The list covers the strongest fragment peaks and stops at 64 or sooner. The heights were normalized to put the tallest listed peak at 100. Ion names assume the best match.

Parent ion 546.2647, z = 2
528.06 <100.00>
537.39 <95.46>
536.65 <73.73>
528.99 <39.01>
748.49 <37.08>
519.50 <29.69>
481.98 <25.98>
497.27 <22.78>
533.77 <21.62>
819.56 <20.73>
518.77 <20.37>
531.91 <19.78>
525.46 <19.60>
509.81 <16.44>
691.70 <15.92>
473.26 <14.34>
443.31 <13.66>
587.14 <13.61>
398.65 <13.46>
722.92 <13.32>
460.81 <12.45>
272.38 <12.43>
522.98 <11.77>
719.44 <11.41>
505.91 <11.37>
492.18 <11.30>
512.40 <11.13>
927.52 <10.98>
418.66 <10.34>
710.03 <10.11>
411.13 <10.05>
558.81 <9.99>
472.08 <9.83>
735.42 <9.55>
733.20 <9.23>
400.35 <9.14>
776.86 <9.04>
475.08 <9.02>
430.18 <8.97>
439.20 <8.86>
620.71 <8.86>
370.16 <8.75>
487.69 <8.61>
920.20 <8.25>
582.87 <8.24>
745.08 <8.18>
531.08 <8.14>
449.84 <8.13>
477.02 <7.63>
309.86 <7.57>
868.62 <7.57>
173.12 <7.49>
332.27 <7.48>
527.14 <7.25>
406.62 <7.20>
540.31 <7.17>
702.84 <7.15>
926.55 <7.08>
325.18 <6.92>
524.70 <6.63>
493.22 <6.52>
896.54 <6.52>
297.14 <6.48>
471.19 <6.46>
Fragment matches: [(519.50, "y5"), (735.42, "y7"), (173.12, "b2"), (472.08, "b5"), (400.35, "y4-H2O"), (537.39, "precursor-H2O^2+")]
Putative IDs: {"DGPSDTTSLAK": "90%"}
Calculated mass: 1090.5142 Da; Intensity explained: 16%; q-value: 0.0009; Protein's organism: Ceratopteris richardii; Neutral mass: 1090.515 Da; Order not shown by the fragments: D1-G2, P3-S4, T7-K11

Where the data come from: Sampled organism(s): Ceratopteris richardii. Experimental condition: run type: fraction series; material: frond extract; extract: native extract, size exclusion chromatography. The proteins underwent trypsin digestion. The measurements were made on Orbitrap Fusion. MS2 resolution: low (0.5 m/z tolerance).